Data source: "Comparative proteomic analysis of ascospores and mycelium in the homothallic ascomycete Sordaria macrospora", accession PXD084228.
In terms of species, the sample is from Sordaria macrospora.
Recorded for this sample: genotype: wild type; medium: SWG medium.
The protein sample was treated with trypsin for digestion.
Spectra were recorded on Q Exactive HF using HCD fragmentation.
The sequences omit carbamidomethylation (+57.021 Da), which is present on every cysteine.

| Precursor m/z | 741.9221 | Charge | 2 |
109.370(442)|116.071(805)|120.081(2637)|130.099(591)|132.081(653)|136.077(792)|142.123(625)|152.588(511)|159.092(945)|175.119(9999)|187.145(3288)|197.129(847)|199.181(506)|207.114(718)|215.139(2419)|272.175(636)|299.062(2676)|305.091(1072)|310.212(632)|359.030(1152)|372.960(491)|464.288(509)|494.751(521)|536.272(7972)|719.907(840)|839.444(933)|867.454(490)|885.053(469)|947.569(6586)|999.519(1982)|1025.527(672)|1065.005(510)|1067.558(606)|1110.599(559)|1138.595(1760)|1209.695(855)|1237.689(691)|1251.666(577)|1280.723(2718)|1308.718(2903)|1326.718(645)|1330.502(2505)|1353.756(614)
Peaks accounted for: 175.119 is y1; 536.272 is b5; 947.569 is y9; 187.145 is a2; 1308.718 is b13; 1280.723 is a13; 120.081 is imm. F; 215.139 is b2; 1138.595 is b11; 1209.695 is a12; 197.129 is b2-H2O; 1237.689 is b12; 1025.527 is b10; 310.212 is b3-H2O; 1067.558 is y10-NH3; 1251.666 is y12-NH3; 867.454 is b8
Rank 1: ITLADLFATGIVAR + a sodium ion in place of a proton (+21.982 Da) (site open)
Posterior probability: 90%
Source protein: Uncharacterized protein (SMACR_02671, A0A8S9A356) | Protein positions: 155-168 | Species: Sordaria macrospora